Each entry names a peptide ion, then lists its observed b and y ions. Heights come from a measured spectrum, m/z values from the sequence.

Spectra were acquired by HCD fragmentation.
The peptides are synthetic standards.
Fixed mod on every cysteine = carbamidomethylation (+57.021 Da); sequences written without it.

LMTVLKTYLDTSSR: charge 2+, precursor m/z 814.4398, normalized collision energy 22
175.119 <6> [y1];
245.132 <6> [b2];
346.180 <15> [b3];
445.248 <33> [b4];
450.231 <53> [y4];
558.332 <28> [b5];
565.258 <16> [y5];
592.320 <13> [y10++];
641.854 <17> [y11++];
678.342 <23> [y6];
686.427 <7> [b6];
692.378 <60> [y12++];
757.898 <6> [y13++];
787.475 <21> [b7];
841.405 <47> [y7];
942.453 <100> [y8];
950.538 <16> [b8];
1070.548 <65> [y9];
1178.649 <30> [b10];
1183.632 <36> [y10];
1383.748 <6> [y12]

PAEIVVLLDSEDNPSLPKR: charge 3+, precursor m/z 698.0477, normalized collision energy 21
169.097 <54> [b2];
175.119 <7> [y1];
298.140 <58> [b3];
349.221 <20> [y6++];
400.267 <35> [y3];
406.243 <28> [y7++];
411.224 <59> [b4];
463.756 <9> [y8++];
510.292 <47> [b5];
513.351 <3> [y4];
528.278 <6> [y9++];
571.794 <22> [y10++];
600.383 <2> [y5];
609.361 <42> [b6];
629.307 <31> [y11++];
685.849 <62> [y12++];
722.445 <32> [b7];
742.391 <55> [y13++];
791.925 <91> [y14++];
811.478 <9> [y7];
835.529 <15> [b8];
841.460 <100> [y15++];
898.002 <45> [y16++];
926.505 <11> [y8];
950.556 <8> [b9];
962.523 <85> [y17++];
998.042 <44> [y18++];
1142.580 <5> [y10];
1257.607 <5> [y11];
1281.657 <9> [b12];
1395.700 <3> [b13]

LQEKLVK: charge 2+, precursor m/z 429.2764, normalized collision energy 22
147.113 <33> [y1];
242.150 <48> [b2];
246.181 <12> [y2];
359.265 <7> [y3];
371.193 <7> [b3];
372.734 <37> [y6++];
487.360 <12> [y4];
499.287 <5> [b4];
612.372 <15> [b5];
616.403 <100> [y5];
711.440 <34> [b6];
744.461 <29> [y6]

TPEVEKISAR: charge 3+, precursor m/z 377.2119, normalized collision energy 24
167.098 <1> [y3++];
175.119 <3> [y1];
199.108 <11> [b2];
223.640 <7> [y4++];
246.156 <4> [y2];
287.687 <5> [y5++];
328.150 <3> [b3];
333.188 <45> [y3];
342.682 <1> [b6++];
352.208 <4> [y6++];
399.224 <2> [b7++];
401.743 <17> [y7++];
427.219 <4> [b4];
446.272 <23> [y4];
466.264 <37> [y8++];
514.790 <100> [y9++];
556.261 <4> [b5];
574.367 <7> [y5];
684.356 <3> [b6];
703.410 <8> [y6];
802.478 <6> [y7];
931.521 <2> [y8]

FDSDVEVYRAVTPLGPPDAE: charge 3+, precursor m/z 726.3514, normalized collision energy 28
148.060 <90> [y1];
219.098 <32> [y2];
263.103 <30> [b2];
350.135 <10> [b3];
431.177 <34> [y4];
465.162 <18> [b4];
528.230 <100> [y5];
585.251 <41> [y6];
591.775 <16> [b10++];
691.833 <20> [b12++];
698.336 <9> [y7];
740.359 <11> [b13++];
795.388 <33> [y8];
796.901 <11> [b14++];
825.412 <32> [b15++];
896.436 <14> [y9];
1281.611 <18> [b11];
1382.659 <30> [b12];
1592.796 <8> [b14]